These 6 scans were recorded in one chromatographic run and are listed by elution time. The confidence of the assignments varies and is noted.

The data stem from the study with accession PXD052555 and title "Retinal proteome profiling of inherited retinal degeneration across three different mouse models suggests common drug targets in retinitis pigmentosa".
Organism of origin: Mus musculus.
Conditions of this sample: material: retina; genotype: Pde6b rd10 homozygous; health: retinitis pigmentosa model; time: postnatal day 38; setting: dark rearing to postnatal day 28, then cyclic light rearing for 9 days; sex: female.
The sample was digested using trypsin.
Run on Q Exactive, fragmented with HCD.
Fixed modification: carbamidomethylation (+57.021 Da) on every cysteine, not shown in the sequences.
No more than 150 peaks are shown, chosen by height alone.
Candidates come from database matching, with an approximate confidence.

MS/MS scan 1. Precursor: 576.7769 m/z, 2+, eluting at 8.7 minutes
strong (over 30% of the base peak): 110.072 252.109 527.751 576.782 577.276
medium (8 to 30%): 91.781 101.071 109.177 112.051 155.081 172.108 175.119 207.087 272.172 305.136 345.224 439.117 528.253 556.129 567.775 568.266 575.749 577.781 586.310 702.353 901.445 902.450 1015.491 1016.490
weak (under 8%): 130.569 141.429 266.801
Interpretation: HNAQGQGN(deam)GLR
Probability correct: 98%
Formula: C45H73N19O17; Monoisotopic mass: 1151.5432 Da; Organism: Mus musculus
Assigned peaks:
Imm-Q	101.071
Imm-H	110.072
y1	175.119
b2	252.109
b3-H2O	305.136
y3	345.224
precursor-H2O²⁺	567.775
precursor-NH3²⁺	568.266
precursor²⁺	576.782
y7	702.353
y9	901.445
y9 iso1	902.450
y10	1015.491

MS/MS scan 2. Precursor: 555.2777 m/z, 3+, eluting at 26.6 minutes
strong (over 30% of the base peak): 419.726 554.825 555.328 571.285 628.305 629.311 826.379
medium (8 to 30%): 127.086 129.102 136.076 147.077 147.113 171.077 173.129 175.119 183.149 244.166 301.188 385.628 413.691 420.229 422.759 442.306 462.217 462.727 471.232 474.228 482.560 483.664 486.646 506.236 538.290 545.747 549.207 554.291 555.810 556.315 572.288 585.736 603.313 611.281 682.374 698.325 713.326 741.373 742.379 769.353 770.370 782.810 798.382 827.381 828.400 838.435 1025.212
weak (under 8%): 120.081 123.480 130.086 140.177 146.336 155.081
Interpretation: GARGEP(ox)GGAGPIGPP(ox)GER
Probability correct: 70%
Assigned peaks:
int(GP-CO)	127.086
int(GP)	155.081
int(P(ox)G)	171.077
y1	175.119
b10²⁺	413.691
y8²⁺	419.726
y8²⁺ iso1	420.229
b11²⁺	462.217
b5	471.232
y4	474.228
y5	571.285
y5 iso1	572.288
y6-NH3	611.281
y6	628.305
y6 iso1	629.311
b8	698.325
b9	769.353
a10	798.382
b10	826.379
b10 iso1	827.381
y8	838.435

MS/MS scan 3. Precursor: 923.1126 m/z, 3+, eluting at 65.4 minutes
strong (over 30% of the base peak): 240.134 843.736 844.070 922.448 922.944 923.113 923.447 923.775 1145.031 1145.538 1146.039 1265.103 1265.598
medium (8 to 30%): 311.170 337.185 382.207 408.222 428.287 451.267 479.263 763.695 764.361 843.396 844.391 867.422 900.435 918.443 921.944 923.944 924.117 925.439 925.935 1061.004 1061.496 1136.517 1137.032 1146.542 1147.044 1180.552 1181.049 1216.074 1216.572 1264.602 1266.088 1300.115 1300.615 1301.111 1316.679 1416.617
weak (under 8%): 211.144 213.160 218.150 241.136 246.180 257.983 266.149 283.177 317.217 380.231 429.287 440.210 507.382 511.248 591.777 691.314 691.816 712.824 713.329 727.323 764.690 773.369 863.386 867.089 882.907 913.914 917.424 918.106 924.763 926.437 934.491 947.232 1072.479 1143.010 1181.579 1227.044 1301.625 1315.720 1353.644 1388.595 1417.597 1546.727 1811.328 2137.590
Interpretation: unidentified

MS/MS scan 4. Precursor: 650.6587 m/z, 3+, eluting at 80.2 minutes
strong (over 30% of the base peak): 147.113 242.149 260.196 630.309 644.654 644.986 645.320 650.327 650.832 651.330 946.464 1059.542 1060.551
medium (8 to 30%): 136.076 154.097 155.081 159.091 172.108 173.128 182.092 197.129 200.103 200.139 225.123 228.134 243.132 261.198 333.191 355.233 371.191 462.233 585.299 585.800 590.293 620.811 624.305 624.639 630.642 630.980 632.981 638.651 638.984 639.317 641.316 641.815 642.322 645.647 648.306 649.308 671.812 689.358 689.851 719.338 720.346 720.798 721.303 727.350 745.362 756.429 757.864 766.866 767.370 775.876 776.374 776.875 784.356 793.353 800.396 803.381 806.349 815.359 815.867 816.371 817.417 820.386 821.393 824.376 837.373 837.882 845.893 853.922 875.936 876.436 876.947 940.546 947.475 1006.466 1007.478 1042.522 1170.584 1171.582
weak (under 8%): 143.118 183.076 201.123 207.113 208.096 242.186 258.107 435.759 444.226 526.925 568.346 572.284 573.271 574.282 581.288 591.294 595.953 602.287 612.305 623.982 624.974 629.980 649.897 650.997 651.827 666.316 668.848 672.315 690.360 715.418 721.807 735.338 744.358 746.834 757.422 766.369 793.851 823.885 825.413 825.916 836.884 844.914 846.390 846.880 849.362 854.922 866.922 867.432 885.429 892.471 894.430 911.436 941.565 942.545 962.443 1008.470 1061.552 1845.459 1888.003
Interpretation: QATVGDVNTDRPGLLDLK with a calcium ion in place of two protons (+37.947 Da); the site is not settled
Probability correct: 40%
Assigned peaks:
y1	147.113
a2	172.108
b2-H2O	182.092
b2-NH3	183.076
b2	200.103
y2-H2O	242.186
y2	260.196
y2 iso1	261.198
int(VGDV)	371.191
precursor-H2O³⁺	644.654
precursor-NH3³⁺	644.986
precursor-NH3³⁺ iso1	645.320
y12²⁺	689.851
y14-H2O²⁺	766.866
y14-H2O²⁺ iso1	767.370
y14²⁺	775.876
y14²⁺ iso1	776.374
y14²⁺ iso2	776.875
y15²⁺	825.413
y15²⁺ iso1	825.916
b16-H2O²⁺	836.884
b16-NH3²⁺	837.373
b16²⁺	845.893
b16²⁺ iso1	846.390
y16-H2O²⁺	866.922
y16²⁺	875.936
y16²⁺ iso1	876.436

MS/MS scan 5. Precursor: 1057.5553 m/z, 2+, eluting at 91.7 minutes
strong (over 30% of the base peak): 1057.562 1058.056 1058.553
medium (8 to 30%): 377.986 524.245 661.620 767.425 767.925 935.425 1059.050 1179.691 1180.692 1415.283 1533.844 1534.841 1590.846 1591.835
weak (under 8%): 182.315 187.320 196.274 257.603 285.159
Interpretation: GPP(ox)GAQGPP(ox)GSPGPLGIAGLTGAR
Probability correct: 35%
Assigned peaks:
b6	524.245
y17²⁺	767.425
y17²⁺ iso1	767.925
b11	935.425
precursor²⁺	1057.562
precursor²⁺ iso1	1058.056
precursor²⁺ iso2	1058.553
precursor²⁺ iso3	1059.050
y13	1179.691
y13 iso1	1180.692
y17	1533.844
y17 iso1	1534.841

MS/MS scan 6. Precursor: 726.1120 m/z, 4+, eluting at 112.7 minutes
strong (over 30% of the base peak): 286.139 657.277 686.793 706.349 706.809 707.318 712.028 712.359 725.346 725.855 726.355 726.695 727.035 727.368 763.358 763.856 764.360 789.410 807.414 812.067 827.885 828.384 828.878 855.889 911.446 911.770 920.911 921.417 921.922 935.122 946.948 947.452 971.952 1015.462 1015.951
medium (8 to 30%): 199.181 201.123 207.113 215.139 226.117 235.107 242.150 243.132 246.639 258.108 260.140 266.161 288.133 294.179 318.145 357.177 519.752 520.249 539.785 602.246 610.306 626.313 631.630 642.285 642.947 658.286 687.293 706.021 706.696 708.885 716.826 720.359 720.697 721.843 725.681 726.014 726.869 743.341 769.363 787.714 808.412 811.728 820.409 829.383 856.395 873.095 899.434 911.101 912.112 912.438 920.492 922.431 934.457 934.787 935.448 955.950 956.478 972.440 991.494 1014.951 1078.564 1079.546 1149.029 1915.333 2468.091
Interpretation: VADALANAAGHLDDLPGALSALSDLHAHK + a potassium ion in place of a proton (+37.956 Da) (site open)
Probability correct: 90%
Assigned peaks:
int(PGA)	226.117
int(GAL)	242.150
y4²⁺	246.639
int(ADA)	258.108
y2-H2O	266.161
b3	286.139
b4	357.177
y10²⁺	539.785
b13²⁺	610.306
b14²⁺	686.793
b14²⁺ iso1	687.293
y14²⁺	708.885
precursor-NH3⁴⁺	721.843
b15²⁺	743.341
y23³⁺	787.714
y7-H2O	789.410
y7	807.414
y7 iso1	808.412
b18²⁺	855.889
b18²⁺ iso1	856.395
y17²⁺	899.434
y27³⁺	911.101
y8	920.492
b20-H2O²⁺	946.948
b20-H2O²⁺ iso1	947.452
b20²⁺	955.950
b11	991.494
y10	1078.564
y21-H2O²⁺	1079.546
b24²⁺	1149.029